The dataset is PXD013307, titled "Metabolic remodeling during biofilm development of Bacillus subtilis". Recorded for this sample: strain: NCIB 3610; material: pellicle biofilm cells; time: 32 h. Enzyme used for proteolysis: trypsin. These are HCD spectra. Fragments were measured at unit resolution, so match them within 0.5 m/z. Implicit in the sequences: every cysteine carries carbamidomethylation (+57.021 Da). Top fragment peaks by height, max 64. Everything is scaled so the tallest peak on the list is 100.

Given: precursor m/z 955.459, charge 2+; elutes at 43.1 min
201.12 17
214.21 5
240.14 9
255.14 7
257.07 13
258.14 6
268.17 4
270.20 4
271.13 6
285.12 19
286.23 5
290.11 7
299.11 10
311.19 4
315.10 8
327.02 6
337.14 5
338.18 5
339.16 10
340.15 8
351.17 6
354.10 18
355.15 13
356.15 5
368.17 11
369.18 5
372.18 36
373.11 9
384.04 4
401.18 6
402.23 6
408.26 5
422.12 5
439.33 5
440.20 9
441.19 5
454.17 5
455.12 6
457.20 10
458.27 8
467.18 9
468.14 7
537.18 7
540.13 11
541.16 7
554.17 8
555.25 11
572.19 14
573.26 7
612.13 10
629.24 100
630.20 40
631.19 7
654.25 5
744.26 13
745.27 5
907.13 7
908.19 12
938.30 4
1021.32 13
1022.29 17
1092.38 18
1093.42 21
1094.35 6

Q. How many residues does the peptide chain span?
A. Its length is 18 residues.

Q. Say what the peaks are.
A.
* 201.12 = b2
* 290.11 = y2
* 315.10 = b3
* 354.10 = b4-H2O
* 372.18 = b4
* 373.11 = b4 M+1
* 401.18 = y3-NH3
* 457.20 = a5
* 467.18 = b5-H2O
* 554.17 = y5-H2O or b6-H2O
* 555.25 = b6-NH3
* 572.19 = y5 or b6
* 612.13 = y6-NH3
* 629.24 = y6
* 630.20 = y6 M+1
* 654.25 = b7-NH3
* 744.26 = y7
* 745.27 = y7 M+1
* 1021.32 = y9
* 1092.38 = y10

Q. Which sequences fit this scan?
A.
* TVNGISVFANYDGPGQDR [99%]

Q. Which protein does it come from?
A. Uncharacterized protein YqjY (yqjY, P54562), residues 132 to 149.

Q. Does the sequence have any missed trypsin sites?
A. None.